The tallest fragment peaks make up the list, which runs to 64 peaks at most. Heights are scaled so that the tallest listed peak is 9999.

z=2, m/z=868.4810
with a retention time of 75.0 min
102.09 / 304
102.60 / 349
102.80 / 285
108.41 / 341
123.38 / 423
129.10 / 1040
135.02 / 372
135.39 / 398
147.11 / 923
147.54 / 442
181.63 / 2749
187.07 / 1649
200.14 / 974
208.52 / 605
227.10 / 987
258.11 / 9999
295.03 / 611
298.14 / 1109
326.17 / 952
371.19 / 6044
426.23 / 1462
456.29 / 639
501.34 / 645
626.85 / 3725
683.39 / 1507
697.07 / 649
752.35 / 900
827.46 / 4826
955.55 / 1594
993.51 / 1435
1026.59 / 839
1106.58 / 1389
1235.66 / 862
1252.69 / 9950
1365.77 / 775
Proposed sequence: DAALLPEAKPNDLQIK
Chance of being right: 0.99
Modifications: none
Calculated monoisotopic mass: 1734.9516 Da
Precursor mass error: -2.4 ppm
Share of listed intensity explained: 79%
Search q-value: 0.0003
Order not shown by the fragments: D1-A2, P6-E7, P10-D12, L13-I15
Peak assignments:
y1-H2O 129.10
y1 147.11
b2 187.07
AK internal 200.14
PE internal 227.10
b3 258.11
PEA internal 298.14
b4 371.19
PEAK internal 426.23
y4 501.34
y11++ 626.85
y12++ 683.39
y7 827.46
y8 955.55
y9 1026.59
y11-NH3 1235.66
y11 1252.69
y12 1365.77

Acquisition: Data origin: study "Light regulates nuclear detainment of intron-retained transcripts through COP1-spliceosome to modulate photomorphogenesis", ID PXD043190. Sample from Arabidopsis thaliana. Experimental condition: genotype: DCS2 overexpression (YFP tag); treatment: immunoprecipitation bait DCS2 (YFP tag). The protease used was trypsin. The mass spectrometer used was Orbitrap Fusion, with HCD as the fragmentation method.